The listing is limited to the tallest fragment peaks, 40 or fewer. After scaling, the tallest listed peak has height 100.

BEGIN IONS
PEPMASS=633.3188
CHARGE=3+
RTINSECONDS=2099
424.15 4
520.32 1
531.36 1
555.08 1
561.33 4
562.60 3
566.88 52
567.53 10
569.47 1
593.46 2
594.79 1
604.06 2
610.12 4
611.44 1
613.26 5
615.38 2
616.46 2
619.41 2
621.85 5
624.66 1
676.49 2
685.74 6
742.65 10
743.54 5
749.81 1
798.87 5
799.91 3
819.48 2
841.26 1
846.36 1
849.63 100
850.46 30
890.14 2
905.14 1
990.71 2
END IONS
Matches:
- TVTINC[Trioxidation]PFKTENAQKR [0.85]
- none of these [0.15]
Formula: C79H132N24O28S
Precursor mass error: -0.9 ppm
Explained intensity: 63%
Backbone bonds with an ion: 5 of 15
Protein match: Polymeric immunoglobulin receptor (PIGR, P01833)
Measured neutral mass: 1896.935 Da
Annotated peaks:
616.46  y5
561.33  y9^2
610.12  y10^2
742.65  y12^2
849.63  y14^2
566.88  y14^3

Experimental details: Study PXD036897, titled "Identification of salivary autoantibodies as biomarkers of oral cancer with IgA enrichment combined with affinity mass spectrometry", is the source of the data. Sample: Homo sapiens. Experimental condition: run type: fraction series; strain: OECM-1 and SCC4 cell lysate (mixed); material: antigens immunoprecipitated with salivary IgA; treatment: pull-down with pooled salivary IgA (peptide M beads); extract: SDS-PAGE in-gel tryptic digest; fraction: gel slice 04. The peptides result from digestion with trypsin. How were the spectra acquired? On LTQ Orbitrap XL, using CID. Fragments were measured at unit resolution, so match them within 0.5 m/z.